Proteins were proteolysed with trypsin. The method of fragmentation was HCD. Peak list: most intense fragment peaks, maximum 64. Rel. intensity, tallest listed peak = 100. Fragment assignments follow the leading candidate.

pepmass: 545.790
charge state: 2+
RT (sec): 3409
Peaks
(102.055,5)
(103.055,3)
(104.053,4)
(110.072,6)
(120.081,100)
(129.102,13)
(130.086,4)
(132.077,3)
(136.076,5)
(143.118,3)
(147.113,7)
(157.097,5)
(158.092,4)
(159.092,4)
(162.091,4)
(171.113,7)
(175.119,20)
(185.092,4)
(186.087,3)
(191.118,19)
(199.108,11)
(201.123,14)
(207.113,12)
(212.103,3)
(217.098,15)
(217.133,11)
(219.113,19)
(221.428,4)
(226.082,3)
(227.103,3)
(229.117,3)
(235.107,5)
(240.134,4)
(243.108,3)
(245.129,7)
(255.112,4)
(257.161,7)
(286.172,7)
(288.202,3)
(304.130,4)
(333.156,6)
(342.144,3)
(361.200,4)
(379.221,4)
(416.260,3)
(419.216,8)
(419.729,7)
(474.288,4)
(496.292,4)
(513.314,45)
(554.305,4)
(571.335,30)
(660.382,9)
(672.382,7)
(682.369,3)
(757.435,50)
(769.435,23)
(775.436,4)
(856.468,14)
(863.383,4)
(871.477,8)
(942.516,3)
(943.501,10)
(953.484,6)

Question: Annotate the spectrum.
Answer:
* 120.081 = immonium F
* 157.097 = int. SP-CO
* 158.092 = y1-NH3
* 159.092 = immonium W
* 171.113 = int. PT-CO
* 175.119 = y1
* 185.092 = int. SP
* 199.108 = int. PT
* 207.113 = a2
* 217.098 = b2-H2O
* 235.107 = b2
* 286.172 = y4++
* 304.130 = b3-H2O
* 361.200 = y2
* 419.729 = y7-H2O++
* 474.288 = y3
* 554.305 = y4-NH3
* 571.335 = y4
* 672.382 = y5
* 769.435 = y6
* 856.468 = y7
* 943.501 = y8

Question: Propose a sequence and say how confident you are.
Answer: FSSPTPLWR
Posterior probability: 99%

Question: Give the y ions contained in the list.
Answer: y1, y2, y3, y4, y5, y6, y7 and y8.

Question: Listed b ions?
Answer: b2.

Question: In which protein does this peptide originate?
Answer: Uncharacterized aarF domain-containing protein kinase 5 (ADCK5, Q3MIX3), residues 40 to 48.